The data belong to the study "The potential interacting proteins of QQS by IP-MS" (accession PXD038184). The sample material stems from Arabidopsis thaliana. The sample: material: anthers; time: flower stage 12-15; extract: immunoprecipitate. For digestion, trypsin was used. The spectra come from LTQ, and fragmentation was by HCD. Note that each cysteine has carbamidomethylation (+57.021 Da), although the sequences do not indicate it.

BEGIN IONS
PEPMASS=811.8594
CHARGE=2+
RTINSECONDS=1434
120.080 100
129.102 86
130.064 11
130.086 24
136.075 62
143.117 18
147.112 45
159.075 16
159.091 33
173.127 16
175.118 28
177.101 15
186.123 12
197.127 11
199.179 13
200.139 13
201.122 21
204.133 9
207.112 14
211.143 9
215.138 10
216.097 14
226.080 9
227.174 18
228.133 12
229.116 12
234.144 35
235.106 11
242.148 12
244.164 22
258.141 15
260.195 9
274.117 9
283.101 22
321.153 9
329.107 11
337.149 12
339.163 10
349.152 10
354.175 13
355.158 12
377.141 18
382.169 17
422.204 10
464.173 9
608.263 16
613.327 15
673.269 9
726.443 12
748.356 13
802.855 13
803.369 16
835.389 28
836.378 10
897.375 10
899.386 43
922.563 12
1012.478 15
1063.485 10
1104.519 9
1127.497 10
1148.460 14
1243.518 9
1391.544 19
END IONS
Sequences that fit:
- FSGGFDISGFGEM[Oxidation]QK: 0.99
Modified residues: oxidation on M13
Monoisotopic mass: 1621.7083 Da
Share of listed intensity explained: 41%
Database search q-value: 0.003
Precursor neutral mass: 1621.704 Da
Assignments:
- 147.112: y1
- 422.204: y3
- 608.263: y5
- 899.386: y8
- 1012.478: y9
- 1127.497: y10
- 235.106: b2
- 349.152: b4
- 129.102: y1-H2O
- 130.086: y1-NH3
- 258.141: y2-NH3
- 748.356: y7-CH4SO
- 835.389: y8-CH4SO
- 274.117: b3-H2O
- 207.112: a2
- 321.153: a4
- 802.855: p-H2O 2+
- 377.141: int GGFD
- 120.080: Imm-F